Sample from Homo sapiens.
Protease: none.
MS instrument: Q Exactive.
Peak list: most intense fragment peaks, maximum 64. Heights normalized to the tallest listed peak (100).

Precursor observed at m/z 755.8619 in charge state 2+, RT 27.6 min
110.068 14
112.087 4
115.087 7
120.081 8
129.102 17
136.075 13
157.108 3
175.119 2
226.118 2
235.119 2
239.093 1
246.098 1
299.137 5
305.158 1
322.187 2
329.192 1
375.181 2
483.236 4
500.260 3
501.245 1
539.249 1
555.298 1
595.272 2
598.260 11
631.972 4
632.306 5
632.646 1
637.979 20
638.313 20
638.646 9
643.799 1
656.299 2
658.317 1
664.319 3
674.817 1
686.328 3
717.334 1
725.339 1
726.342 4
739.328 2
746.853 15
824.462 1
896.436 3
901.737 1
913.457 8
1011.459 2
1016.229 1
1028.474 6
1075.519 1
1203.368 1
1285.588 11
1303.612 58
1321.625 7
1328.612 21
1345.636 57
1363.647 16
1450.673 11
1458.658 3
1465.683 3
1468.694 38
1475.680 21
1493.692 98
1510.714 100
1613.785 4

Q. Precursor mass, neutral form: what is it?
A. That works out to 1509.709 Da: (m/z − 1.00728) × 2.

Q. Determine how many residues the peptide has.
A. Length: 11 residues.

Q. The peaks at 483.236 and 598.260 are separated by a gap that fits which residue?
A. Delta = 115.024; match: aspartate (D) (residue mass 115.027).

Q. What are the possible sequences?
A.
  YYRDARSYNRF - secure, 99%

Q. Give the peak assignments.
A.
y_2	322.187
y_5	686.328
y_7	913.457
y_8	1028.474
b_3	483.236
b_4	598.260
b_9++	595.272
b_10	1345.636
y_2-NH3	305.158
y_7-NH3	896.436
y_8-NH3	1011.459
b_10-NH3	1328.612
b_10-H2O++	664.319
a_2	299.137
precursor-H2O++	746.853
precursor	1510.714
immonium R-NH3	112.087
immonium F	120.081
immonium Y	136.075

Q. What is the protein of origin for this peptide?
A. Proteasome subunit beta type-4 (PSMB4, P28070), residues 222 to 232.

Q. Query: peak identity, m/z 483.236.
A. Ion b_3 is the peak at m/z 483.236: the first 3 residues (YYR), charge 1+.

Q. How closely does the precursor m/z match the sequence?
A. Error -1.4 ppm vs. calculated m/z 755.8629.

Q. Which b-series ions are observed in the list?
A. b3, b4, b9 and b10.